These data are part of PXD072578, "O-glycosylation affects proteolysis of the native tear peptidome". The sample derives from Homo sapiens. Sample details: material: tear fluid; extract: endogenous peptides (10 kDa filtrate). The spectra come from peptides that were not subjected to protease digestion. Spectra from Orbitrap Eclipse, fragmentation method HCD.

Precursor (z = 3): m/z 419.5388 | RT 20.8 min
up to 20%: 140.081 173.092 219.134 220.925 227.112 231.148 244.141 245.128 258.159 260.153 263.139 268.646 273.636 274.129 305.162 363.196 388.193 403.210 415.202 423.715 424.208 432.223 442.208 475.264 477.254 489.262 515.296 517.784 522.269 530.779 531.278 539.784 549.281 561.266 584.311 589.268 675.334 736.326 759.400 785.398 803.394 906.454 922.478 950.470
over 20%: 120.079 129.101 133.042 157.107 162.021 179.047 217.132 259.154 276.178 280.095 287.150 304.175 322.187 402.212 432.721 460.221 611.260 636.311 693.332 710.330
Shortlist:
1) KFSNSGSRITC(cam) (prob. 0.99)
PTMs: carbamidomethylation on C11
Calculated monoisotopic mass: 1255.5979 Da
Mass error: -2.7 ppm
Explained intensity: 36%
From protein: Phospholipase A2, membrane associated (PLA2G2A, P14555)
Precursor neutral mass: 1255.595 Da
Order not shown by the fragments: K1-S3
Explained peaks:
ion	m/z
F immonium	120.079
C(cam) immonium	133.042
y1	179.047
b2-H2O	258.159
b5-H2O^2	273.636
b5-NH3^2	274.129
y2	280.095
b3	363.196
internal SGSR	388.193
b8-H2O^2	423.715
b8-NH3^2	424.208
b8^2	432.721
b4-NH3	460.221
b4	477.254
b9^2	489.262
b10-H2O^2	530.779
y4-H2O	531.278
b10^2	539.784
y4	549.281
y5	636.311
y6-H2O	675.334
y6	693.332